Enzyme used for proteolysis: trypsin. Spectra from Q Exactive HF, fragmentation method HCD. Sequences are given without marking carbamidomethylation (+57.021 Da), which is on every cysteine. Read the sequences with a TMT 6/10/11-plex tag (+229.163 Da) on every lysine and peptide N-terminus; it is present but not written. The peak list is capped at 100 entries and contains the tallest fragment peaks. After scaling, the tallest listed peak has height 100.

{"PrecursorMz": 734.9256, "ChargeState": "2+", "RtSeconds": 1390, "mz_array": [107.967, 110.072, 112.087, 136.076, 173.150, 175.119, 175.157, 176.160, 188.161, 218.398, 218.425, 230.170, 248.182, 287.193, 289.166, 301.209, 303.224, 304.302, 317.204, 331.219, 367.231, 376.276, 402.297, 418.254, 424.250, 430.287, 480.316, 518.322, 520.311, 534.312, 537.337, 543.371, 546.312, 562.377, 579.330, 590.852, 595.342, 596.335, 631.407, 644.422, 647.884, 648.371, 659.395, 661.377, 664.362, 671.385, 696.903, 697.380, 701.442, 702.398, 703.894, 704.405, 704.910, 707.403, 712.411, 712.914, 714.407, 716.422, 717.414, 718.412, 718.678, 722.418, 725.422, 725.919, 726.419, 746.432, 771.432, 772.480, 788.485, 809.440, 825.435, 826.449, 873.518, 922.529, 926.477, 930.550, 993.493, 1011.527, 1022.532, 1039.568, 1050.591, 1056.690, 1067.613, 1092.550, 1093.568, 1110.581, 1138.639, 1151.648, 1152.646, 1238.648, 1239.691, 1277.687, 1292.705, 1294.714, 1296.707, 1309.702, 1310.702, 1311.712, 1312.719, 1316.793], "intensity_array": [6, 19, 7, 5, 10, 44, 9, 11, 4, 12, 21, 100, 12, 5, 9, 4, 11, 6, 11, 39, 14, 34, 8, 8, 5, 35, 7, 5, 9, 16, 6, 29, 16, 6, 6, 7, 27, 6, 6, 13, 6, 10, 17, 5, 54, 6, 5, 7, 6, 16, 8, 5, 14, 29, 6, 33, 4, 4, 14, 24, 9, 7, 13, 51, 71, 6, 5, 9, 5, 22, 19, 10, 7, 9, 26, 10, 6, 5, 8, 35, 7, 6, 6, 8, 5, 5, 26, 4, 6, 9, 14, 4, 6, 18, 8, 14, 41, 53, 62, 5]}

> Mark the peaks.
y1 +R at 175.119, y2 +N at 289.166, y5 +GHL at 596.335, y6 +T at 697.380, y8 +GA at 825.435, y9 +T at 926.477, y10 +L at 1039.568, y11 +V at 1138.639, b1 +T at 331.219, b2 +V at 430.287, b3 +L at 543.371, b4 +T at 644.422, b5 +G at 701.442, b6 +A at 772.480, b7 +T at 873.518, b8 +G at 930.550, b9 +H at 1067.613, b9^2 at 534.312, b10^2 +L at 590.852, y10-17 at 1022.532, a1 at 303.224, a2 at 402.297, prec-18^2 at 725.919, prec-17^2 at 726.419, H immonium at 110.072, R-17 immonium at 112.087, tag ion at 230.170

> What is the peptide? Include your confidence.
- TVLTGATGHLNR (99%)

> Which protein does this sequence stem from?
Complement C3 (C3, P01026), residues 75 to 86.

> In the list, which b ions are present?
b1, b2, b3, b4, b5, b6, b7, b8, b9 and b10.

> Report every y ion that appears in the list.
y1, y2, y5, y6, y8, y9, y10 and y11.